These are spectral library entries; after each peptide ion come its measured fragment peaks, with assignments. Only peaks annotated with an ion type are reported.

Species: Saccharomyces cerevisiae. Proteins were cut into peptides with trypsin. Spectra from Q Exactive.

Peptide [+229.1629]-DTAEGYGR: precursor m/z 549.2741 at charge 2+
112.087 30% "imm R-NH3"
136.076 100% "imm Y"
158.093 58% "y1-NH3"
173.092 13% "internal TA"
175.119 81% "y1"
193.097 15% "internal GY-CO"
215.114 30% "y2-NH3"
221.093 10% "internal GY"
230.171 77% "whole tag"
232.141 9% "y2"
345.198 36% "b1"
378.178 9% "y3-NH3"
418.251 13% "a2"
435.200 11% "y4-NH3"
446.245 28% "b2"
452.226 59% "y4"
489.289 12% "a3"
581.266 10% "y5"
618.331 19% "a4"
646.325 49% "b4"
652.306 16% "y6"
703.347 88% "b5"
735.345 8% "y7-H2O"
753.354 89% "y7"
838.415 29% "a6"
866.411 11% "b6"
923.430 8% "b7"
Est. probability: 0.99

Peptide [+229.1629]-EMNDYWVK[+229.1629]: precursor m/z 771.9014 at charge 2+
136.076 15% "imm Y"
159.092 10% "imm W"
230.171 100% "whole tag"
331.219 10% "a1"
359.214 18% "b1"
376.277 40% "y1"
462.260 3% "a2"
475.346 14% "y2"
490.254 5% "b2"
604.300 4% "b3"
661.424 8% "y3"
719.325 37% "b4"
824.490 10% "y4"
854.395 5% "a5"
882.389 17% "b5"
1040.474 9% "a6"
1068.470 7% "b6"
1167.540 5% "b7"
Est. probability: 0.99

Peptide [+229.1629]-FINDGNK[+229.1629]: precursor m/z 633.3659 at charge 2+
120.081 3% "imm F"
230.171 100% "whole tag"
349.244 10% "a1"
376.277 23% "y1"
377.240 19% "b1"
462.329 4% "a2"
490.323 10% "b2"
547.342 20% "y3"
604.366 4% "b3"
624.855 3% "p-NH3++"
662.369 5% "y4"
719.395 16% "b4"
759.392 2% "b5-NH3"
776.412 13% "b5"
862.462 3% "a6"
889.499 7% "y6"
890.453 5% "b6"
Est. probability: 0.99

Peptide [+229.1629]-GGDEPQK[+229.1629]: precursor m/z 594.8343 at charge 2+
230.171 100% "whole tag"
287.192 5% "b1"
376.276 58% "y1"
459.241 65% "b3"
504.336 4% "y2"
560.289 14% "a4"
585.831 7% "p-H2O++"
586.318 13% "p-NH3++"
588.284 35% "b4"
601.388 49% "y3"
712.419 10% "y4-H2O"
730.431 16% "y4"
785.402 6% "a6"
813.395 18% "b6"
902.477 3% "y6"
Est. probability: 0.99